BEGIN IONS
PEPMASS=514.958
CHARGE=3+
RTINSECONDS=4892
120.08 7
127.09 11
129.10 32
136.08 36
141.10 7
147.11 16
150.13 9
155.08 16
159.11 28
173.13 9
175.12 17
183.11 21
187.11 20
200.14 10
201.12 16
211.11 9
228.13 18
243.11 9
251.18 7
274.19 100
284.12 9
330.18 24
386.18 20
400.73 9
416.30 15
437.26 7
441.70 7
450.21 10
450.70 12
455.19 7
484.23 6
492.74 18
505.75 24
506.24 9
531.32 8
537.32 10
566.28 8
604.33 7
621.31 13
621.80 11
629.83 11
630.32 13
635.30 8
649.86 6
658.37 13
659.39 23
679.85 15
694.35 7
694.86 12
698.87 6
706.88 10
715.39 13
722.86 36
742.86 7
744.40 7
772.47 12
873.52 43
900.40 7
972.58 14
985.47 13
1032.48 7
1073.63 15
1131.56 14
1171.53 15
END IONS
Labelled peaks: 129.10 y1-18; 147.11 y1; 200.14 a2; 211.11 b2-17; 228.13 b2; 416.30 y3; 437.26 y7^2+; 531.32 y4; 537.32 y9^2+; 649.86 y11-17^2+; 658.37 y11^2+; 659.39 y5; 698.87 b12^2+; 706.88 y12-17^2+; 715.39 y12^2+; 772.47 y6; 873.52 y7; 972.58 y8; 1073.63 y9
Likeliest peptide: INNQTVTLQDLRK (confidence 99%)
Formula: C65H115N21O22
Calculated mass: 1541.8526 Da
Bond coverage: 10 of 12
Observed mass: 1541.852 Da
Residues the ladder does not order: N3-Q4, L11-R12

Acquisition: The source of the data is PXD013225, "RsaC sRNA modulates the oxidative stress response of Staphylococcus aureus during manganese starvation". Source species: Staphylococcus aureus. Sample details: material: cytoplasmic proteins; method: label-free nanoLC-MS/MS. Protease for the digest: trypsin.